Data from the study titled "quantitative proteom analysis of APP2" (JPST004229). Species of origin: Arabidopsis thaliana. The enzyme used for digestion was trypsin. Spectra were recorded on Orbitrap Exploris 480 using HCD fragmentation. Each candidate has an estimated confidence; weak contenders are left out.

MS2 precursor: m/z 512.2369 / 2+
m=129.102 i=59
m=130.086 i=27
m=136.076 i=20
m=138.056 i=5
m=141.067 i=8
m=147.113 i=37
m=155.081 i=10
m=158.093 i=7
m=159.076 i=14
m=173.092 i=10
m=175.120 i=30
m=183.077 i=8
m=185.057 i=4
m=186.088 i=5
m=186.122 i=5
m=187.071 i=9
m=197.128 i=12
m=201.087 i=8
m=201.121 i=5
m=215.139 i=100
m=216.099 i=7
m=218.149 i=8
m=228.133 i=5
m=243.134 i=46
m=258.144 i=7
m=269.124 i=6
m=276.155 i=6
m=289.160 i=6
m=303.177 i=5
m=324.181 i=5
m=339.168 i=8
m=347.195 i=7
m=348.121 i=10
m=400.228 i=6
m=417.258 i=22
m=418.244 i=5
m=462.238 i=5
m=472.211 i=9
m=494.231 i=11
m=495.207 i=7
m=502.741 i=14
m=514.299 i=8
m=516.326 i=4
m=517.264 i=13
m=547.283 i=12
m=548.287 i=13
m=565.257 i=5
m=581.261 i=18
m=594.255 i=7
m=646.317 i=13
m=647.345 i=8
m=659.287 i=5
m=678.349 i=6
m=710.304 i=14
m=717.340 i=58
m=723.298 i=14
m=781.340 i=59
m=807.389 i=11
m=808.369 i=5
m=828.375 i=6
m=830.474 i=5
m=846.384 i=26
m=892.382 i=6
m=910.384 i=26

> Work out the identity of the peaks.
y1 +K 147.113, y2 +E 276.155, y3 +A 347.195, y4 +M[Oxidation] 494.231, y5 +S 581.261, y6 +E 710.304, y7 +A 781.340, y8 +E 910.384, b2 +IE 243.134, y1-H2O 129.102, y1-NH3 130.086, y2-H2O 258.144, y5-CH4SO 517.264, y7-CH4SO 717.340, y8-CH4SO 846.384, y8-H2O 892.382, a2 215.139, M[Oxidation]AE internal 348.121

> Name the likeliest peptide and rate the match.
IEAESM[Oxidation]AEK [99%]

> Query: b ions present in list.
b2.

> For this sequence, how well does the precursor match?
The m/z calculates to 512.2368, so the error is +0.2 ppm.